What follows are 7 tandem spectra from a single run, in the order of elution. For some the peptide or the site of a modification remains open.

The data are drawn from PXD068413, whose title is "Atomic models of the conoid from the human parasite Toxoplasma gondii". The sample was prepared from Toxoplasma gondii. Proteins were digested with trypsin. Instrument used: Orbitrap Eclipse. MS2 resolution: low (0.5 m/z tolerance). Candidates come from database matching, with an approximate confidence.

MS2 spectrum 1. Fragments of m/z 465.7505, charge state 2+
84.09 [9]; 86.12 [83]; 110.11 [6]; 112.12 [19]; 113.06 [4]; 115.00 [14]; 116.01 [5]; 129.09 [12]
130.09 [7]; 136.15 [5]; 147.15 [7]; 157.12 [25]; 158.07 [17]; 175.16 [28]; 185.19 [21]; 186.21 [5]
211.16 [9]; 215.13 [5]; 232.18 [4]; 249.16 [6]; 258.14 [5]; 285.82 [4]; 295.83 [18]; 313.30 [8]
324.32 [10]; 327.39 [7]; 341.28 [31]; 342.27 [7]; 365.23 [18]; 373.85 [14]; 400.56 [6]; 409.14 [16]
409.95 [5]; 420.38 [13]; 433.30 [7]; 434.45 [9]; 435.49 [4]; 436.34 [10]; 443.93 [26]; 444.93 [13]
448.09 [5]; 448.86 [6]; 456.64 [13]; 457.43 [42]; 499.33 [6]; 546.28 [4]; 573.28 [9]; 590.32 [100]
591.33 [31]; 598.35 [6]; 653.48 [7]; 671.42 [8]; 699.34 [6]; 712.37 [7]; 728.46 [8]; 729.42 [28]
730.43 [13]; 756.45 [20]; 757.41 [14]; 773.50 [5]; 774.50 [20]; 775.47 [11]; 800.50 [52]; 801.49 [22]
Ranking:
1. IARPC(+57.02)TGR - strong, 90%
Mods: carbamidomethylation on C5; Formula: C37H67N15O11S; Precursor error: -0.1 ppm; Cleavages seen: 5 of 7; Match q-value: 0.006; Protein's organism: Toxoplasma gondii; Stretches of unproven order: I1-A2, P4-C5
Explained peaks:
84.09 [9] = ?; 86.12 [83] = ?; 110.11 [6] = ?; 112.12 [19] = ?; 113.06 [4] = ?; 115.00 [14] = ?; 116.01 [5] = ?; 129.09 [12] = ?
130.09 [7] = ?; 136.15 [5] = ?; 147.15 [7] = ?; 157.12 [25] = y1-H2O or a2; 158.07 [17] = ?; 175.16 [28] = y1; 185.19 [21] = b2; 186.21 [5] = ?
211.16 [9] = ?; 215.13 [5] = y2-NH3; 232.18 [4] = y2; 249.16 [6] = ?; 258.14 [5] = ?; 285.82 [4] = ?; 295.83 [18] = y5²⁺; 313.30 [8] = a3
324.32 [10] = b3-NH3; 327.39 [7] = ?; 341.28 [31] = b3; 342.27 [7] = ?; 365.23 [18] = ?; 373.85 [14] = y6²⁺; 400.56 [6] = ?; 409.14 [16] = ?
409.95 [5] = ?; 420.38 [13] = b4-H2O; 433.30 [7] = ?; 434.45 [9] = ?; 435.49 [4] = ?; 436.34 [10] = ?; 443.93 [26] = ?; 444.93 [13] = ?
448.09 [5] = ?; 448.86 [6] = ?; 456.64 [13] = precursor-H2O²⁺; 457.43 [42] = ?; 499.33 [6] = ?; 546.28 [4] = ?; 573.28 [9] = y5-NH3; 590.32 [100] = y5
591.33 [31] = y5 isotope; 598.35 [6] = b5; 653.48 [7] = ?; 671.42 [8] = a6; 699.34 [6] = b6; 712.37 [7] = ?; 728.46 [8] = ?; 729.42 [28] = y6-NH3
730.43 [13] = y6-NH3 isotope; 756.45 [20] = b7; 757.41 [14] = ?; 773.50 [5] = ?; 774.50 [20] = ?; 775.47 [11] = ?; 800.50 [52] = ?; 801.49 [22] = ?

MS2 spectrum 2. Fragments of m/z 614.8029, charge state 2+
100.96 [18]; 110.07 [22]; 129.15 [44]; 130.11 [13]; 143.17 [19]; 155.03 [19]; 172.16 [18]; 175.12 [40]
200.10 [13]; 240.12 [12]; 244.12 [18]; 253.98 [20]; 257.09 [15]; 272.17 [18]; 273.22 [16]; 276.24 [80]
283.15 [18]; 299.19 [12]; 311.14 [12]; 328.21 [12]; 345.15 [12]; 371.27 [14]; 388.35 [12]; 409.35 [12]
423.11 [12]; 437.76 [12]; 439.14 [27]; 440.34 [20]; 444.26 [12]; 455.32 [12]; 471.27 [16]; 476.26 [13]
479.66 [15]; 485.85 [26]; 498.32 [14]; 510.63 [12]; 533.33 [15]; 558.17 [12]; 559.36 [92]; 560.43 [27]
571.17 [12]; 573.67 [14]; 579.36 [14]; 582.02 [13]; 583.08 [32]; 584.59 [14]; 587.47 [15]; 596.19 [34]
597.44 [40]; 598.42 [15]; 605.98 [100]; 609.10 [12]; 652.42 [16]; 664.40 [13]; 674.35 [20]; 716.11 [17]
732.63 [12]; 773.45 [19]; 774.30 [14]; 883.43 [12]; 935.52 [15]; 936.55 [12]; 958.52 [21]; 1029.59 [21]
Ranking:
1. QAAGQVDPADTR - strong, 90%
Mods: none; Formula: C49H81N17O20; Precursor error: +5.6 ppm; Cleavages seen: 8 of 11; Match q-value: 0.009; Protein's organism: Toxoplasma gondii; Stretches of unproven order: Q1-A2, P8-D10
Explained peaks:
100.96 [18] = ?; 110.07 [22] = ?; 129.15 [44] = ?; 130.11 [13] = ?; 143.17 [19] = ?; 155.03 [19] = ?; 172.16 [18] = a2; 175.12 [40] = y1
200.10 [13] = b2; 240.12 [12] = ?; 244.12 [18] = ?; 253.98 [20] = ?; 257.09 [15] = ?; 272.17 [18] = ?; 273.22 [16] = ?; 276.24 [80] = y2
283.15 [18] = ?; 299.19 [12] = ?; 311.14 [12] = b4-NH3; 328.21 [12] = b4; 345.15 [12] = ?; 371.27 [14] = ?; 388.35 [12] = ?; 409.35 [12] = ?
423.11 [12] = ?; 437.76 [12] = ?; 439.14 [27] = ?; 440.34 [20] = ?; 444.26 [12] = y4-H2O; 455.32 [12] = ?; 471.27 [16] = ?; 476.26 [13] = ?
479.66 [15] = ?; 485.85 [26] = ?; 498.32 [14] = ?; 510.63 [12] = ?; 533.33 [15] = ?; 558.17 [12] = ?; 559.36 [92] = y5; 560.43 [27] = y5 isotope
571.17 [12] = ?; 573.67 [14] = ?; 579.36 [14] = ?; 582.02 [13] = ?; 583.08 [32] = ?; 584.59 [14] = ?; 587.47 [15] = ?; 596.19 [34] = ?
597.44 [40] = ?; 598.42 [15] = ?; 605.98 [100] = precursor-H2O²⁺; 609.10 [12] = ?; 652.42 [16] = b7-H2O; 664.40 [13] = ?; 674.35 [20] = y6; 716.11 [17] = ?
732.63 [12] = ?; 773.45 [19] = y7; 774.30 [14] = ?; 883.43 [12] = ?; 935.52 [15] = b10-H2O; 936.55 [12] = ?; 958.52 [21] = y9; 1029.59 [21] = y10

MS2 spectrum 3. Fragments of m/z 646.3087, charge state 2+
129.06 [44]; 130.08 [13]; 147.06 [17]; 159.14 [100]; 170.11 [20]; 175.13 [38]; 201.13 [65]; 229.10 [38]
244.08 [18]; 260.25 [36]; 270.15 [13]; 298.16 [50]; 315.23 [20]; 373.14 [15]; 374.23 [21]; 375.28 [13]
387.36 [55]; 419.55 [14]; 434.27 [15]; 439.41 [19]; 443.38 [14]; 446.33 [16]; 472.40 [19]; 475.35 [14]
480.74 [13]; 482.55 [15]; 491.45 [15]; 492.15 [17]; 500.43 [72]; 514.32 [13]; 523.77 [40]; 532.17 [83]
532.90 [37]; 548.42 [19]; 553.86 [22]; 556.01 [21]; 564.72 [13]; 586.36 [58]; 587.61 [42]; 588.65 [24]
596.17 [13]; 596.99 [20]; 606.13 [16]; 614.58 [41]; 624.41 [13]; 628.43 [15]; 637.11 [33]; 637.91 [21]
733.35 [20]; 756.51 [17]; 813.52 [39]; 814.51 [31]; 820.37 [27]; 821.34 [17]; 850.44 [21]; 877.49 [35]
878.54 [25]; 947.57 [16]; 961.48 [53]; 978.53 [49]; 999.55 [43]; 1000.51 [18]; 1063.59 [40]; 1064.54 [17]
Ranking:
1. VEWGSM(+15.99)PDAKR - very strong, 98%
Mods: oxidation on M6; Formula: C55H86N16O18S; Precursor error: +0.1 ppm; Cleavages seen: 8 of 10; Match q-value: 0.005; Protein's organism: Toxoplasma gondii; Stretches of unproven order: P7-D8, A9-K10
Explained peaks:
129.06 [44] = ?; 130.08 [13] = ?; 147.06 [17] = ?; 159.14 [100] = W immonium; 170.11 [20] = ?; 175.13 [38] = y1; 201.13 [65] = a2; 229.10 [38] = b2
244.08 [18] = ?; 260.25 [36] = ?; 270.15 [13] = ?; 298.16 [50] = ?; 315.23 [20] = ?; 373.14 [15] = ?; 374.23 [21] = y3; 375.28 [13] = ?
387.36 [55] = a3; 419.55 [14] = ?; 434.27 [15] = ?; 439.41 [19] = y8²⁺; 443.38 [14] = ?; 446.33 [16] = ?; 472.40 [19] = ?; 475.35 [14] = ?
480.74 [13] = ?; 482.55 [15] = ?; 491.45 [15] = ?; 492.15 [17] = ?; 500.43 [72] = ?; 514.32 [13] = ?; 523.77 [40] = ?; 532.17 [83] = ?
532.90 [37] = ?; 548.42 [19] = ?; 553.86 [22] = ?; 556.01 [21] = ?; 564.72 [13] = ?; 586.36 [58] = y5; 587.61 [42] = ?; 588.65 [24] = ?
596.17 [13] = ?; 596.99 [20] = y10²⁺; 606.13 [16] = ?; 614.58 [41] = ?; 624.41 [13] = ?; 628.43 [15] = ?; 637.11 [33] = precursor-H2O²⁺; 637.91 [21] = ?
733.35 [20] = y6; 756.51 [17] = ?; 813.52 [39] = ?; 814.51 [31] = ?; 820.37 [27] = y7; 821.34 [17] = y7 isotope; 850.44 [21] = ?; 877.49 [35] = y8
878.54 [25] = y8 isotope; 947.57 [16] = ?; 961.48 [53] = ?; 978.53 [49] = ?; 999.55 [43] = ?; 1000.51 [18] = ?; 1063.59 [40] = y9; 1064.54 [17] = y9 isotope

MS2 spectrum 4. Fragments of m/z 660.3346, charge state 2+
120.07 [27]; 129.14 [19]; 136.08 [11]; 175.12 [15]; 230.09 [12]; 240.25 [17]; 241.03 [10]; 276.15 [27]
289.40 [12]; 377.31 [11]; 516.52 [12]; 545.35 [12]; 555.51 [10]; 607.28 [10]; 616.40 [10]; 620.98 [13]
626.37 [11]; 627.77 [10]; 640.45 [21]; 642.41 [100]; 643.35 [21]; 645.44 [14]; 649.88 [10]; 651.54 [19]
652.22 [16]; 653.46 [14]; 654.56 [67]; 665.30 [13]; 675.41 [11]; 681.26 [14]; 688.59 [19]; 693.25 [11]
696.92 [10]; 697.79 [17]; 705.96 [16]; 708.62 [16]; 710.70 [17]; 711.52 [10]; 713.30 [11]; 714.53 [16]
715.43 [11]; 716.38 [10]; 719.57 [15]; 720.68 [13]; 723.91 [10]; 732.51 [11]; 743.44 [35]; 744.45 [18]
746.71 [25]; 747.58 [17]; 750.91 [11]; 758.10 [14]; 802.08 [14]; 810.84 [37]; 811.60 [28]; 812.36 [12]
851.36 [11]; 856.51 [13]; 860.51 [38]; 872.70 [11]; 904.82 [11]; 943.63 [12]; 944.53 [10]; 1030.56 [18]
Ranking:
1. AAFSSLTPGPDTR - strong, 95%
Mods: none; Formula: C57H90N16O20; Precursor error: +2.2 ppm; Cleavages seen: 8 of 12; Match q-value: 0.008; Protein's organism: Toxoplasma gondii; Stretches of unproven order: A1-F3, G9-D11
Explained peaks:
120.07 [27] = F immonium; 129.14 [19] = ?; 136.08 [11] = ?; 175.12 [15] = y1; 230.09 [12] = ?; 240.25 [17] = ?; 241.03 [10] = ?; 276.15 [27] = y2
289.40 [12] = ?; 377.31 [11] = b4; 516.52 [12] = ?; 545.35 [12] = y5; 555.51 [10] = ?; 607.28 [10] = ?; 616.40 [10] = ?; 620.98 [13] = ?
626.37 [11] = ?; 627.77 [10] = ?; 640.45 [21] = ?; 642.41 [100] = y6; 643.35 [21] = y6 isotope; 645.44 [14] = ?; 649.88 [10] = ?; 651.54 [19] = precursor-H2O²⁺
652.22 [16] = ?; 653.46 [14] = ?; 654.56 [67] = ?; 665.30 [13] = ?; 675.41 [11] = ?; 681.26 [14] = ?; 688.59 [19] = ?; 693.25 [11] = ?
696.92 [10] = ?; 697.79 [17] = ?; 705.96 [16] = ?; 708.62 [16] = ?; 710.70 [17] = ?; 711.52 [10] = ?; 713.30 [11] = ?; 714.53 [16] = ?
715.43 [11] = ?; 716.38 [10] = ?; 719.57 [15] = ?; 720.68 [13] = ?; 723.91 [10] = ?; 732.51 [11] = ?; 743.44 [35] = y7; 744.45 [18] = y7 isotope
746.71 [25] = ?; 747.58 [17] = ?; 750.91 [11] = ?; 758.10 [14] = ?; 802.08 [14] = ?; 810.84 [37] = ?; 811.60 [28] = ?; 812.36 [12] = ?
851.36 [11] = ?; 856.51 [13] = y8; 860.51 [38] = ?; 872.70 [11] = ?; 904.82 [11] = ?; 943.63 [12] = y9; 944.53 [10] = ?; 1030.56 [18] = y10

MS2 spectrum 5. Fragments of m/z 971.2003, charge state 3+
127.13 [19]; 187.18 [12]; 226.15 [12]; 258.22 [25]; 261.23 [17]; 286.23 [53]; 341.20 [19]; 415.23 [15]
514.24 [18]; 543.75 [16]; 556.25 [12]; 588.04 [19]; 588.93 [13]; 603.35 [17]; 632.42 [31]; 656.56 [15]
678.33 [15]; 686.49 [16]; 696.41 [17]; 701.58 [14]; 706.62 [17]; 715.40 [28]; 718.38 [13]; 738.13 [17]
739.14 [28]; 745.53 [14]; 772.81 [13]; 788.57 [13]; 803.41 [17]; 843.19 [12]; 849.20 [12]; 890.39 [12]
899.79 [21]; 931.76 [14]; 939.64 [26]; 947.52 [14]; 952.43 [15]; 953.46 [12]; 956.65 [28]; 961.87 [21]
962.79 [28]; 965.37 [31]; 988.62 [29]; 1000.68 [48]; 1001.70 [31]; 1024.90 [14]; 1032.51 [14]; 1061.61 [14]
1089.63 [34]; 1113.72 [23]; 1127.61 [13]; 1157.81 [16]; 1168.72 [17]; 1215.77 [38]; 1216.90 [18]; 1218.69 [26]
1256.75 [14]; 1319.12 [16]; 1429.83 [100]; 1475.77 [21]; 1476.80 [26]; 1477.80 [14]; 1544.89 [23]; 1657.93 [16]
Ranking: unknown

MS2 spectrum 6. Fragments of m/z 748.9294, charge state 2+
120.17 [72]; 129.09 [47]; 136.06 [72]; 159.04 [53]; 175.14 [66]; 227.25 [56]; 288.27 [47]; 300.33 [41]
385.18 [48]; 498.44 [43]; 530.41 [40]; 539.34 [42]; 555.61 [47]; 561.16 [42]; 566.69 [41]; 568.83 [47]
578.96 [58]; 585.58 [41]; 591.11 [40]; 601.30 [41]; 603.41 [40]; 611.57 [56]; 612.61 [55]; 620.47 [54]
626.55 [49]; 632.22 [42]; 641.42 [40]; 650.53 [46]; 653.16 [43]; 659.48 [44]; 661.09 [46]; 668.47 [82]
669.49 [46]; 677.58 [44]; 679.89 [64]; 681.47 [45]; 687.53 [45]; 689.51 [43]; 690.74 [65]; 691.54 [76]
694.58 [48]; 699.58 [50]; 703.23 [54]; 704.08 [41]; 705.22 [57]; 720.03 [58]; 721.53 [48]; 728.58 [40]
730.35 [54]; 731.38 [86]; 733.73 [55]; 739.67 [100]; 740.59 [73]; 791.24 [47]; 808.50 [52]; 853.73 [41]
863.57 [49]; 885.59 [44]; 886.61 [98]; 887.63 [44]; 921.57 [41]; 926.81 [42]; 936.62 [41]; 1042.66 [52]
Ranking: unknown

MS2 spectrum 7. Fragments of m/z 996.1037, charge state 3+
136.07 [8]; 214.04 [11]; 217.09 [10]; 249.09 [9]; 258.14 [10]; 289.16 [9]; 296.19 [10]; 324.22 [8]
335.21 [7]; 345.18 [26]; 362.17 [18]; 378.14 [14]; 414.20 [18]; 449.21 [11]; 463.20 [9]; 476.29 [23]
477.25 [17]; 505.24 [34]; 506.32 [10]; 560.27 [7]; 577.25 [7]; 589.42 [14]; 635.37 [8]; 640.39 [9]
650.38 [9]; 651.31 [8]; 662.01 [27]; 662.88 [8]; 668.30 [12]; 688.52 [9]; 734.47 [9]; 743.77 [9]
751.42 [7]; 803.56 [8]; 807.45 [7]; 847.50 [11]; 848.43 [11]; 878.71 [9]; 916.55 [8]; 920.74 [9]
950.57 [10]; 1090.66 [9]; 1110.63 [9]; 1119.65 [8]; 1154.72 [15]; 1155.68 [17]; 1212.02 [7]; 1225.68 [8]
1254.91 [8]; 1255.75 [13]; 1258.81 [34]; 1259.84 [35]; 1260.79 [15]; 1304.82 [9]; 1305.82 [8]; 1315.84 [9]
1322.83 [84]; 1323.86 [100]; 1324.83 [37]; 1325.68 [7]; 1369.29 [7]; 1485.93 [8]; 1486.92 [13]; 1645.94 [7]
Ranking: unassigned